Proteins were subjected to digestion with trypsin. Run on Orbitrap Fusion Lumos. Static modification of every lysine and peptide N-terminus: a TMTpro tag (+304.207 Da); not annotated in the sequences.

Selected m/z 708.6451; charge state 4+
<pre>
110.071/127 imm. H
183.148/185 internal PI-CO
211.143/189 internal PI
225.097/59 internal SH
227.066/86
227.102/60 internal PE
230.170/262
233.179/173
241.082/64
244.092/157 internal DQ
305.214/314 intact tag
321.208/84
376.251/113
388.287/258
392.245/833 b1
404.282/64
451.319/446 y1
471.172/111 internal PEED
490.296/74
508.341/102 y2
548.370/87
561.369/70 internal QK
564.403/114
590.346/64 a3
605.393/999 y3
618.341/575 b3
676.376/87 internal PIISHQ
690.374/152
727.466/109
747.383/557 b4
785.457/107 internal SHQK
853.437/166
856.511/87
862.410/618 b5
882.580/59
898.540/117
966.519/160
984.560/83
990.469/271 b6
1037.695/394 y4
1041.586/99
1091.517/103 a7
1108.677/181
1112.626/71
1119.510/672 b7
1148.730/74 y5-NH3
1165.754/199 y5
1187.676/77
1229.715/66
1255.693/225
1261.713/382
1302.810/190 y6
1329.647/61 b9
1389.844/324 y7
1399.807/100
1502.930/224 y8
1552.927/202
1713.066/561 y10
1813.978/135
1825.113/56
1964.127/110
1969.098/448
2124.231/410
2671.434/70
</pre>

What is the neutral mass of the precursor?
2830.551 Da, the result of (m/z minus 1.00728) times 4.

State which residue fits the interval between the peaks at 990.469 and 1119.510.
Gap 129.041: glutamate (E), residue mass 129.043.

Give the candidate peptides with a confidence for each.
{"SPEEDQEPIISHQKPGK": "90%"}

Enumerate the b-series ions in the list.
b1, b3, b4, b5, b6, b7 and b9.

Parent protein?
Elongin-A (Eloa, Q8CB77), residues 195 to 211.